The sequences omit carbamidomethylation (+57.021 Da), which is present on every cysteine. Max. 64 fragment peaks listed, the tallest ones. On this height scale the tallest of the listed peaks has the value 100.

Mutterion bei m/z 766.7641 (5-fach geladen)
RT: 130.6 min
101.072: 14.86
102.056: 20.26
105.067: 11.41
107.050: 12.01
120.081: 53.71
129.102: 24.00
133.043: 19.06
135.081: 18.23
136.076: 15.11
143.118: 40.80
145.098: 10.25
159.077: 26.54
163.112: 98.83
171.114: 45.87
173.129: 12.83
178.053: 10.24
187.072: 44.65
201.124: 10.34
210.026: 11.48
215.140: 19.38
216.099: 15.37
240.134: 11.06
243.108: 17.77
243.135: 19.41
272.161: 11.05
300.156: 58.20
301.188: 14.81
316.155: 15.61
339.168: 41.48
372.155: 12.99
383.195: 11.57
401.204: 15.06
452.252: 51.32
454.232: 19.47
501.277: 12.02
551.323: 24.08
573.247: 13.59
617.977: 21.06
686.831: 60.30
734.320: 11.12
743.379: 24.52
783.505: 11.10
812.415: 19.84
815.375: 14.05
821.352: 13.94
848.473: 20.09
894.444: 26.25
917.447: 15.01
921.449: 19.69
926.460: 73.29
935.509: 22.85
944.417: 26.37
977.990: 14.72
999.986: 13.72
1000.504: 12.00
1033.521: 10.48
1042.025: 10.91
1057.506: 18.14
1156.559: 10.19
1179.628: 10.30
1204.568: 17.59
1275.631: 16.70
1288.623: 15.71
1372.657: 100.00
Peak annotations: y4+ = 573.247, y6+ = 815.375, y7+ = 944.417, y8+ = 1057.506, y9+ = 1204.568, y11+ = 1372.657, y11++ = 686.831, y12++ = 743.379, b2+ = 187.072, b3+ = 300.156, b4+ = 401.204, y1-H2O+ = 129.102, b4-H2O+ = 383.195, b5-H2O+ = 454.232, a2+ = 159.077, a3+ = 272.161, int ENQ = 372.155, immonium Q = 101.072, immonium E = 102.056, immonium F = 120.081, immonium C(cam) = 133.043
Peptide call: DALTAIEKPTGDEQSSGCLENQLPAFLEELCHEK (fairly high, 90%)
Modifications: only the fixed ones
Chemical formula: C162H257N43O60S2
Theoretical neutral mass: 3828.7822 Da
Precursor error: +0.5 ppm
Intensity explained: 40%
Bond coverage: 10 of 33
Species: Homo sapiens
Observed mass: 3828.784 Da
Apparently also in the isolation window: GLEFPMTDLDMLSPIHTPQR (3+), giving b2+ = 171.114, y4+ = 501.277, y7+ = 848.473, y8+ = 935.509, y10+ = 1179.628

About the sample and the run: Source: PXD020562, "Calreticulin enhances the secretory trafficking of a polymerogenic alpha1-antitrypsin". Sample organism: Homo sapiens. Conditions of this sample: strain: Huh7.5; material: hepatoma cells; treatment: transfected with eYFP-ATZ; extract: GFP-Trap pull-down of eYFP-ATZ. The enzyme used for digestion was trypsin. MS2 fragmentation method: HCD.